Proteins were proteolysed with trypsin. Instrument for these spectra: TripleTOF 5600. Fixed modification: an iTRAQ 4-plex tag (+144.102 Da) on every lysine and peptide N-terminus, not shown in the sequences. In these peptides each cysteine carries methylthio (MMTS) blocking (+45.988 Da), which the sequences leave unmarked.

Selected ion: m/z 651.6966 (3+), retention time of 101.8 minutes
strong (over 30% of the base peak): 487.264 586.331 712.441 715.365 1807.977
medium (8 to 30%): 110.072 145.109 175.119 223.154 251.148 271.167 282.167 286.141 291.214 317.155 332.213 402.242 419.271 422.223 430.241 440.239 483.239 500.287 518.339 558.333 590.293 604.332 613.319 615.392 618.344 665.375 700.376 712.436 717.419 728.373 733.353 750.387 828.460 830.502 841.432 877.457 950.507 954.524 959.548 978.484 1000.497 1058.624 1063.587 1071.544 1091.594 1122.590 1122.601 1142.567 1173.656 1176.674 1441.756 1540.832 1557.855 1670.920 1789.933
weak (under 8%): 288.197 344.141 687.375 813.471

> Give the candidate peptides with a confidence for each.
GDLGVEIGDAAVPPVQK
Chance of being right: 99%
Other contenders: -

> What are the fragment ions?
291.21 [y1 +K], 419.27 [y2 +Q], 518.34 [y3 +V], 615.39 [y4 +P], 712.44 [y5 +P], 317.16 [b2 +GD], 430.24 [b3 +L], 487.26 [b4 +G], 586.33 [b5 +V], 715.37 [b6 +E], 828.46 [b7 +I], 1000.50 [b9 +GD], 1071.54 [b10 +A], 1142.57 [b11 +A], 402.24 [a3], 558.33 [a5], 687.38 [a6], 286.14 [internal DLG], 145.11 [tag ion]

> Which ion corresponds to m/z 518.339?
The signal at m/z 518.339 is annotated y3: the last 3 residues (VQK), charge 1+.

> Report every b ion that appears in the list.
b2, b3, b4, b5, b6, b7, b9, b10 and b11.

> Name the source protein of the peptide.
Pyruvate kinase (pyk, A0A2W1K120), residues 243 to 259; the same sequence is also encoded elsewhere (other genes: 1).